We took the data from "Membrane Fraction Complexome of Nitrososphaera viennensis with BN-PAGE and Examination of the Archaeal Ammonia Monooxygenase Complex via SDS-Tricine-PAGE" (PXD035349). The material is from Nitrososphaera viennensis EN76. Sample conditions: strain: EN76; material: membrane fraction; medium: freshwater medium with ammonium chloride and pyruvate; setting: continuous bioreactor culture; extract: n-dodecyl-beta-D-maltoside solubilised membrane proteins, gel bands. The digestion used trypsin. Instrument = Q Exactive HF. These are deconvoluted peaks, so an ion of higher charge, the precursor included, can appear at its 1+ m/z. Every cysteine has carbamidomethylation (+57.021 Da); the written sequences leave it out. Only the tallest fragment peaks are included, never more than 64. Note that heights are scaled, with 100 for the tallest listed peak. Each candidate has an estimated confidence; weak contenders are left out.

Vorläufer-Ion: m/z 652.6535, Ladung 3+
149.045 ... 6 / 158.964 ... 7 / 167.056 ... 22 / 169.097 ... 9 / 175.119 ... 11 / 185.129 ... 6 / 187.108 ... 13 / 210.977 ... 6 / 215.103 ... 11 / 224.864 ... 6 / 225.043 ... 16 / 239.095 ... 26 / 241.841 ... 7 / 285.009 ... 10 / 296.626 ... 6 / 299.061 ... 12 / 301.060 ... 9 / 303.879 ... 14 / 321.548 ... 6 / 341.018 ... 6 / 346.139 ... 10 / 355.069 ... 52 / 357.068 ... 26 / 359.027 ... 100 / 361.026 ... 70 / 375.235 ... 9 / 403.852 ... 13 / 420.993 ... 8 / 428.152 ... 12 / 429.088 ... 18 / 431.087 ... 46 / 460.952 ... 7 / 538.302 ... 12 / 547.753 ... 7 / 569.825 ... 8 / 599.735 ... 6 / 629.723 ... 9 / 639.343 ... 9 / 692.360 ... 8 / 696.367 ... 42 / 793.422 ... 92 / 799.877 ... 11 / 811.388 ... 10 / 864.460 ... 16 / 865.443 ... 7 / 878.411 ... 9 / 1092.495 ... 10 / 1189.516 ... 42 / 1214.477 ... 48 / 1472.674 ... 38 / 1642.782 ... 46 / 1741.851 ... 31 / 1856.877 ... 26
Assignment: VDVGLSWTPDAPGTYTVR and a sodium ion in place of a proton (+21.982 Da), position not fixed by the fragments, good, 90%
Protein's organism: Nitrososphaera viennensis
Assigned peaks: 175.119 [y1], 187.108 [a2], 215.103 [b2], 375.235 [y3], 538.302 [y4], 639.343 [y5], 696.367 [y6], 793.422 [y7], 864.460 [y8], 1092.495 [b10], 1472.674 [y13], 1642.782 [y15], 1741.851 [y16], 1856.877 [y17]